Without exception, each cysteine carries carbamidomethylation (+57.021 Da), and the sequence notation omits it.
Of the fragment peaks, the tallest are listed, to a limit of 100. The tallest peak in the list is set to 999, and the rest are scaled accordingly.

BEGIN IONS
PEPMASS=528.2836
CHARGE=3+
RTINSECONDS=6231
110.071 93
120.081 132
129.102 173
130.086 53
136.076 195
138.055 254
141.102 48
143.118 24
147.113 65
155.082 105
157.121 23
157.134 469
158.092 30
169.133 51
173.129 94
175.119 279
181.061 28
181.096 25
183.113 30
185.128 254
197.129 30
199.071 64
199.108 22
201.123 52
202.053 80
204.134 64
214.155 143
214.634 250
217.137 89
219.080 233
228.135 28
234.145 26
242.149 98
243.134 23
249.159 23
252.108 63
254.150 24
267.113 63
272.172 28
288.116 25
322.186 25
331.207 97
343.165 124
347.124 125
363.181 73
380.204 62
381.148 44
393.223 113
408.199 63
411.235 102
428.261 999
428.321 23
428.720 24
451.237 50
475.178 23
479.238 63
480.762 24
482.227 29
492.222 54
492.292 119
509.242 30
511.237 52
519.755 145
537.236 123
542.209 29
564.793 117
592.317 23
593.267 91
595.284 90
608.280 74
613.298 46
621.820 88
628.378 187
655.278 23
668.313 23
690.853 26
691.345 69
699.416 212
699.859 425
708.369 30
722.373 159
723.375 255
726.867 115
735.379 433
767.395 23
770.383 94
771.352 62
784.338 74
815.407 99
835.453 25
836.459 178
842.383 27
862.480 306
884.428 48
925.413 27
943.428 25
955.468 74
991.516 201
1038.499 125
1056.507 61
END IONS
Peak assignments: 110.071 -> Imm-H; 136.076 -> Imm-Y; 155.082 -> internal PG; 157.134 -> a2; 158.092 -> y1-NH3; 169.133 -> internal VP-CO; 173.129 -> internal TV-CO; 175.119 -> y1; 183.113 -> internal TV-H2O; 185.128 -> b2; 197.129 -> internal VP; 201.123 -> internal TV; 214.155 -> a3; 214.634 -> y4^2; 228.135 -> internal AGV; 242.149 -> b3; 252.108 -> internal NH; 254.150 -> internal VPG; 331.207 -> y3; 408.199 -> internal GVNH; 411.235 -> y4-NH3; 428.261 -> y4; 519.755 -> b10-H2O^2; 564.793 -> y10^2; 592.317 -> b6; 613.298 -> y11-NH3^2; 621.820 -> y11^2; 628.378 -> y6; 690.853 -> y13-H2O^2; 691.345 -> y13-NH3^2; 699.416 -> y7; 699.859 -> y13^2; 726.867 -> y14-NH3^2; 735.379 -> y14^2; 862.480 -> y8; 884.428 -> b8; 955.468 -> b9; 991.516 -> y9; 1038.499 -> b10-H2O; 1056.507 -> b10
Leading candidate: IAGVNHEYATVPGVR
Confidence in the match: confident
Not ruled out: none in contention
Modifications: none; Elemental formula: C70H111N21O21; Backbone bonds with an ion: 13 of 14; Residues whose order the peaks leave open: G13-V14

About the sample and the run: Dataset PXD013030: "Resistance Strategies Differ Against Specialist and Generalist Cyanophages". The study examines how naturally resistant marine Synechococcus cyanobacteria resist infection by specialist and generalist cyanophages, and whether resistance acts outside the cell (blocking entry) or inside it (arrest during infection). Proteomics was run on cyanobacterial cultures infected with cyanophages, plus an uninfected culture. Sample conditions: organism: Synechococcus; treatment: cyanophage infection. The digesting enzyme was trypsin. The spectra come from Q Exactive, and fragmentation was by HCD.